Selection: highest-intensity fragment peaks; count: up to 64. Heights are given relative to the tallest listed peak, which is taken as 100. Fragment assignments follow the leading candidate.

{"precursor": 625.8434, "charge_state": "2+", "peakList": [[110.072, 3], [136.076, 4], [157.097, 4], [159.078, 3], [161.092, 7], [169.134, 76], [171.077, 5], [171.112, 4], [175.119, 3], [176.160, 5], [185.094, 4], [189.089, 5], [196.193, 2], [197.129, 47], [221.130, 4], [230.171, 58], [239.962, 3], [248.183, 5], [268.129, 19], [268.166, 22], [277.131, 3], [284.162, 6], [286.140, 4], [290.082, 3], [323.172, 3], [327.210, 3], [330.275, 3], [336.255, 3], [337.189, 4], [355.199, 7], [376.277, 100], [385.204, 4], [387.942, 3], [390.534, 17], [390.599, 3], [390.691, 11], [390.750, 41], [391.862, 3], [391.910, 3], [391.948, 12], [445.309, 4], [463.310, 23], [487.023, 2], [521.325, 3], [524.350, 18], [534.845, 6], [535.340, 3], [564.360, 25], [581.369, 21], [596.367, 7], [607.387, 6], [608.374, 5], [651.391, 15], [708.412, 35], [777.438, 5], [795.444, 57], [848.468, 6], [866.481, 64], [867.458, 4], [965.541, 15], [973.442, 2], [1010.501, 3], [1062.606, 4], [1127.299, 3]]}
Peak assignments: 376.277 (y1), 463.310 (y2), 564.360 (y3), 651.391 (y4), 708.412 (y5), 795.444 (y6), 866.481 (y7), 965.541 (y8), 1062.606 (y9), 189.089 (b2), 286.140 (b3), 777.438 (y6-H2O), 848.468 (y7-H2O), 171.077 (b2-H2O), 268.129 (b3-H2O), 161.092 (a2), 157.097 (internal SP-CO), 159.078 (internal AS), 169.134 (internal PV-CO), 171.112 (internal VA), 185.094 (internal SP), 197.129 (internal PV), 268.166 (internal PVA), 284.162 (internal SPV), 355.199 (internal SPVA), 230.171 (intact tag)
Best match: TSPVASGSTSK[+229.1629]
Match probability: 99%
Modifications: a TMT 6/10/11-plex tag on K11
Elemental formula: C49[13C]4H92N13[15N]O20
Intensity explained: 72%
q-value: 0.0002
Source protein: Centrosomal protein of 170 kDa (Cep170, Q6A065)
Protein's organism: Mus musculus
Order not shown by the fragments: T1-S2

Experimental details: The specimen is from Mus musculus. Sample details: material: brain myelin; mixed conditions: wild type and FA2H knockout at 6, 13 and 17 months. The peptides come from proteins digested with trypsin. MS instrument: LTQ Orbitrap Velos. The software merged each recognised isotope cluster into one peak at charge 1.